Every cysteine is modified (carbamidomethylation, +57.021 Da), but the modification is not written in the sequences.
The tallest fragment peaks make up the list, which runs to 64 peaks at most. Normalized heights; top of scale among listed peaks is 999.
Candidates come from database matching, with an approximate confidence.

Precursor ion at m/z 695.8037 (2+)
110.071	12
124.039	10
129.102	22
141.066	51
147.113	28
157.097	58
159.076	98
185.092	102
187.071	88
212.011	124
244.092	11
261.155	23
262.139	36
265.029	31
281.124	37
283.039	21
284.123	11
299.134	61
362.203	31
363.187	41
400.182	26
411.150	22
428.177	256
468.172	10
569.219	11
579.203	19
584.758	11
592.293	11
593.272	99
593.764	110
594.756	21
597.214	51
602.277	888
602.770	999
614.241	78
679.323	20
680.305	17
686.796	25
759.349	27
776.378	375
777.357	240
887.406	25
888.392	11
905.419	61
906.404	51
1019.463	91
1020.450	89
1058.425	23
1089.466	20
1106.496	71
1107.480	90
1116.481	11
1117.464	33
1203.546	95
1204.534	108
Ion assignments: 147.113 [y1 +K], 261.155 [y2 +N], 362.203 [y3 +T], 592.293 [y5 +TE], 679.323 [y6 +S], 776.378 [y7 +P], 905.419 [y8 +E], 1020.450 [y9 +N(+0.98)], 1107.480 [y10 +S], 1204.534 [y11 +P], 602.770 [y11^2+], 187.071 [b2 +GE], 284.123 [b3 +P], 129.102 [y1-H2O], 759.349 [y7-NH3], 887.406 [y8-H2O], 888.392 [y8-NH3], 1089.466 [y10-H2O], 593.764 [y11-H2O^2+], 468.172 [b5-H2O], 597.214 [b6-H2O], 159.076 [a2], 686.796 [p-H2O^2+], 157.097 [internal-PS-CO], 185.092 [internal-PS]
Peptide call: GEPSN(+0.98)EPSTETNK (50%); alternatively GEPSNEPSTETN(+0.98)K (40%); alternatively GEPSNEPSTETNK as its M+1 isotope (5%)
Protein: Zinc transporter ZIP10 (SLC39A10, Q9ULF5); Organism: Homo sapiens

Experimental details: Sample source (organism): Homo sapiens. Conditions of this sample: strain: U2OS; material: cells; extract: SUMO-modified peptides enriched; method: Q Exactive HF, fractionated; fraction: fraction 0. The peptides result from digestion with trypsin. The spectra were recorded with HCD fragmentation.